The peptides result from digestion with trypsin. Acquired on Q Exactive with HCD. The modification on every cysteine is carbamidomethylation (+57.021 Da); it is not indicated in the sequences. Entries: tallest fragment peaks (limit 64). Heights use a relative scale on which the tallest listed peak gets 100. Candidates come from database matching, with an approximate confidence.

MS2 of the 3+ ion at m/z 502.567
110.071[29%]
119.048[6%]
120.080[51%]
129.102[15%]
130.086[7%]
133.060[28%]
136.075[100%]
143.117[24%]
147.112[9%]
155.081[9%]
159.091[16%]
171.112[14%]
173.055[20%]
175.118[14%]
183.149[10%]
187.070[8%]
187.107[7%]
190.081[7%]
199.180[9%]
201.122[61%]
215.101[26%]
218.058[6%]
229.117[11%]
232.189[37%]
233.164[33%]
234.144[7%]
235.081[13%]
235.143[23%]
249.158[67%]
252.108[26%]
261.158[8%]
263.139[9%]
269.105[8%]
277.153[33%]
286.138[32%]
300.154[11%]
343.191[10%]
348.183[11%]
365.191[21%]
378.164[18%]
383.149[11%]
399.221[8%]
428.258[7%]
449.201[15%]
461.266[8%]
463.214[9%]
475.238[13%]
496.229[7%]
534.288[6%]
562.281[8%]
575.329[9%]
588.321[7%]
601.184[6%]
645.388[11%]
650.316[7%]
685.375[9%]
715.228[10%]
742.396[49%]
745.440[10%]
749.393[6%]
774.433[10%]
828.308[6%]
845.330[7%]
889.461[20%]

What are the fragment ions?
{"133.060": "y1", "190.081": "y2", "845.330": "y7", "277.153": "b2", "562.281": "b5", "774.433": "b7", "173.055": "y2-17", "601.184": "y5-17", "715.228": "y6-17", "828.308": "y7-17", "249.158": "a2", "534.288": "a5", "286.138": "int VDA", "365.191": "int INH", "378.164": "int YVD", "383.149": "int NHM", "399.221": "int DAVI", "449.201": "int YVDA", "496.229": "int INHM", "110.071": "imm. H", "136.075": "imm. Y"}

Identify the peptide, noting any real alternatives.
IYVDAVINHMCGN - 0.99

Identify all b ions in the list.
b2, b5 and b7.

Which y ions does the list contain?
y1, y2 and y7.

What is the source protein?
Pancreatic alpha-amylase (AMY2A, P04746), residues 108 to 120; number of other genes with the same peptide: 1.